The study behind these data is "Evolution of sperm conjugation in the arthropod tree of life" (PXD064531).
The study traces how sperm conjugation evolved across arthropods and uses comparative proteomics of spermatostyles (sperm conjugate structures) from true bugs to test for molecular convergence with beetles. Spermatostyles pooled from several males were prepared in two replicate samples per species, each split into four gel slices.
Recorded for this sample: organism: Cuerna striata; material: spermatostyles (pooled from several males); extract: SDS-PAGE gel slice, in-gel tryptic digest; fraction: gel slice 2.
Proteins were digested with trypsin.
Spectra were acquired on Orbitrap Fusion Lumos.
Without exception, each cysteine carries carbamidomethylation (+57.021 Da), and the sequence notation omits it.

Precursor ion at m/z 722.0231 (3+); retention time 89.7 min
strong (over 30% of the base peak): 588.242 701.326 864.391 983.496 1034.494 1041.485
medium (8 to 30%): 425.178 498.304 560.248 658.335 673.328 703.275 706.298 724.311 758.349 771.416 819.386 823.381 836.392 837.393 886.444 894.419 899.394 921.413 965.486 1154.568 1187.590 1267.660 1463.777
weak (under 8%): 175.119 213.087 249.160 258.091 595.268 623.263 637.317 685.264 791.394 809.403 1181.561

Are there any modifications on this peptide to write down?
No modifications to list.

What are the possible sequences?
* GTEHYIYIGFPDLCHTLK | 0.99

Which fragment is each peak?
internal-PD at 213.087, b4 at 425.178, y4 at 498.304, a5 at 560.248, b5 at 588.242, internal-PDLCH at 623.263, y5 at 658.335, a6 at 673.328, b6 at 701.326, internal-PDLCHT at 724.311, y6 at 771.416, a7 at 836.392, b7 at 864.391, y7 at 886.444, y8-H2O at 965.486, y8 at 983.496, b9 at 1034.494, b10 at 1181.561, y10 at 1187.590

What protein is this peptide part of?
pyruvate kinase (g.37665, A0A1B6G4M4, Cuerna arida), residues 156 to 173.

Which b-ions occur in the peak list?
b4, b5, b6, b7, b9 and b10.

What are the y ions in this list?
y4, y5, y6, y7, y8 and y10.